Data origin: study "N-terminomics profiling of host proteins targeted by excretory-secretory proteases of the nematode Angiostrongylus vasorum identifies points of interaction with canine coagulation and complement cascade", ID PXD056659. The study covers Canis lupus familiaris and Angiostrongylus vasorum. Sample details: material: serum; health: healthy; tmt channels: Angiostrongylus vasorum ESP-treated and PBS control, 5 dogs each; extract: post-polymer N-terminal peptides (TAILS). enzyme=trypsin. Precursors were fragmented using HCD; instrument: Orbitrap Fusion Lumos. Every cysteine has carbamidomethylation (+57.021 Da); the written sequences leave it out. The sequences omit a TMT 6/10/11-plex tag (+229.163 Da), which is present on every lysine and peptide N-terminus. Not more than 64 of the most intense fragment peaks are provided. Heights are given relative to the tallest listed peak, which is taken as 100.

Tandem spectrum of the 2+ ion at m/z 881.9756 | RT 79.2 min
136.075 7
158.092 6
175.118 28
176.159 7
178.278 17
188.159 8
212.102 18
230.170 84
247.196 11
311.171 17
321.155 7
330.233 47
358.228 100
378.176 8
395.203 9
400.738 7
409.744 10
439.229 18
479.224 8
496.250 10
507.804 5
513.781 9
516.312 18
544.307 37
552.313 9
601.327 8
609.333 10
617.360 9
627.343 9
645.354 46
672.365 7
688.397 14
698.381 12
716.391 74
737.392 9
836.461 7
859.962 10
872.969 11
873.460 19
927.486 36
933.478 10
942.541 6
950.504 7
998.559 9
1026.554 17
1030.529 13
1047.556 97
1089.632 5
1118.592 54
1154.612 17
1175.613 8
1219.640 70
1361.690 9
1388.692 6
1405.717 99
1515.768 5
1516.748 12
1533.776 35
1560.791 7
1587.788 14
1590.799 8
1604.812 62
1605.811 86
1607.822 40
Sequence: QWTAPNVQLTGYR
P(correct): 99%
Modified residues: only the fixed ones
Chemical formula: C77[13C]4H124N21[15N]O22
Calculated monoisotopic mass: 1761.9365 Da
Precursor mass error: +0.1 ppm
Bond coverage: 11 of 12
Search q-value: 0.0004
Observed mass: 1761.937 Da
Order not shown by the fragments: G11-Y12
Annotation: 136.075 = imm(Y), 158.092 = y(1)-NH3, 175.118 = y(1), 212.102 = PN internal, 230.170 = cleaved tag, 311.171 = PNV internal, 321.155 = y(2)-NH3, 330.233 = a(1), 358.228 = b(1), 378.176 = y(3)-NH3, 395.203 = y(3), 439.229 = PNVQ internal, 479.224 = y(4)-NH3, 496.250 = y(4), 516.312 = a(2), 544.307 = b(2), 552.313 = PNVQL internal, 609.333 = y(5), 617.360 = a(3), 627.343 = b(3)-H2O, 645.354 = b(3), 688.397 = a(4), 698.381 = b(4)-H2O, 716.391 = b(4), 737.392 = y(6), 836.461 = y(7), 872.969 = prec-H2O(2+), 873.460 = prec-NH3(2+), 927.486 = b(6), 933.478 = y(8)-NH3, 950.504 = y(8), 998.559 = a(7), 1026.554 = b(7), 1030.529 = y(9)-NH3, 1047.556 = y(9), 1118.592 = y(10), 1154.612 = b(8), 1219.640 = y(11), 1388.692 = y(12)-NH3, 1405.717 = y(12)